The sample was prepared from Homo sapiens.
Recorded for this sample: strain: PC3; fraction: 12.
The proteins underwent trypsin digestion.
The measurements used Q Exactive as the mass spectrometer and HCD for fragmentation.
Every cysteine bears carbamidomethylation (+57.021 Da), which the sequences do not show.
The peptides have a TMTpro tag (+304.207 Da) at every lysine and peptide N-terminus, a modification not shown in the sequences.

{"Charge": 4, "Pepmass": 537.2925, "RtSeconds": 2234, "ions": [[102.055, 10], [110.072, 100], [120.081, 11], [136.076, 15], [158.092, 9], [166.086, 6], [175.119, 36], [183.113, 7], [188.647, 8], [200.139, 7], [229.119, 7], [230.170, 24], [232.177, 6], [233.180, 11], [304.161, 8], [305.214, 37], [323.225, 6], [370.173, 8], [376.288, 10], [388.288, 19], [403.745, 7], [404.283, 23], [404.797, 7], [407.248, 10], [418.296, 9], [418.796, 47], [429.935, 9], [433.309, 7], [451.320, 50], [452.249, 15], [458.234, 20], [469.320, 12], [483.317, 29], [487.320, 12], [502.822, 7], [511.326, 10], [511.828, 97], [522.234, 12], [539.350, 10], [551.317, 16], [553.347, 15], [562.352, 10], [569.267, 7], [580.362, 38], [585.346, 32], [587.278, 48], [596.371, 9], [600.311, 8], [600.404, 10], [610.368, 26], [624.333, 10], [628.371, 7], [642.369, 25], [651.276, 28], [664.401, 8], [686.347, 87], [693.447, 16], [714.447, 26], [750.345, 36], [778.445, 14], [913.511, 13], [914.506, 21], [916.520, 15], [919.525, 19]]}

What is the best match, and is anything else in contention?
VKEGM(ox)NIVEAM(ox)ER
Estimated confidence: confident, 99%

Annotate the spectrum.
175.12	y1
304.16	y2
522.23	y4
651.28	y5
750.35	y6
404.28	b1
418.80	b2++
483.32	b3++
511.83	b4++
585.35	b5++
642.37	b6++
158.09	y1-NH3
458.23	y4-CH4SO
587.28	y5-CH4SO
686.35	y6-CH4SO
502.82	b4-H2O++
376.29	a1
102.06	E immonium
305.21	whole tag

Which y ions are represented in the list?
y1, y2, y4, y5 and y6.